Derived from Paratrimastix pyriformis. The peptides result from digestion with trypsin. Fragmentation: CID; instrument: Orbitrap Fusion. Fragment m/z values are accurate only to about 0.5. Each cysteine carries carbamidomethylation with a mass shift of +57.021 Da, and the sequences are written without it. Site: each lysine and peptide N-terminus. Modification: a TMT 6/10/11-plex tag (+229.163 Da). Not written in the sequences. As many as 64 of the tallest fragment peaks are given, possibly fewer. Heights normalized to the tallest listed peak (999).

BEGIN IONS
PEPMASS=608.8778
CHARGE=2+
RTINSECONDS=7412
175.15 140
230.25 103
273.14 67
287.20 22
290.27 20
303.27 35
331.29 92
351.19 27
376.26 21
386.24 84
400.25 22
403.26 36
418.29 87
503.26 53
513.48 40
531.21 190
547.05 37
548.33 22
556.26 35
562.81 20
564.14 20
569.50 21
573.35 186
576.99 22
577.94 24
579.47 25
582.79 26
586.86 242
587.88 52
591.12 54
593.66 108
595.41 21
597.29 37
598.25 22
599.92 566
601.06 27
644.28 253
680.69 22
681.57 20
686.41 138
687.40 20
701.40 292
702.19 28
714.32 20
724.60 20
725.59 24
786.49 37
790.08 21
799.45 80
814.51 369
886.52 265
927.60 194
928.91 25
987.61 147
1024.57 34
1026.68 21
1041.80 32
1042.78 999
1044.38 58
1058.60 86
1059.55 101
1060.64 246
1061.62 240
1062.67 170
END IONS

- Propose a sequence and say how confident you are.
  TSLLGLLDR
Reliability: 99%

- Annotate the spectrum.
  b8	1042.78
prec-H2O^2	599.92
b6	814.51
b5	701.40
y8	886.52
b4	644.28
b7	927.60
b3	531.21
y5	573.35
y1	175.15
y6	686.41
b1	331.29
b2	418.29
y3-NH3	386.24
y7	799.45
y2-NH3	273.14
a3	503.26
a6	786.49
y3	403.26
y5-NH3	556.26
a1	303.27
b8-H2O	1024.57
y5^2	287.20
y6 iso1	687.40
y2	290.27

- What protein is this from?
  Uncharacterized protein (PAPYR_5637, A0ABQ8UMV8), residues 760 to 768 (other genes whose proteins hold it: 1).

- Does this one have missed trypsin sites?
  There are none.

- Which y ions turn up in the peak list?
  y1, y2, y3, y5, y6, y7 and y8.

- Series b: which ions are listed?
  b1, b2, b3, b4, b5, b6, b7 and b8.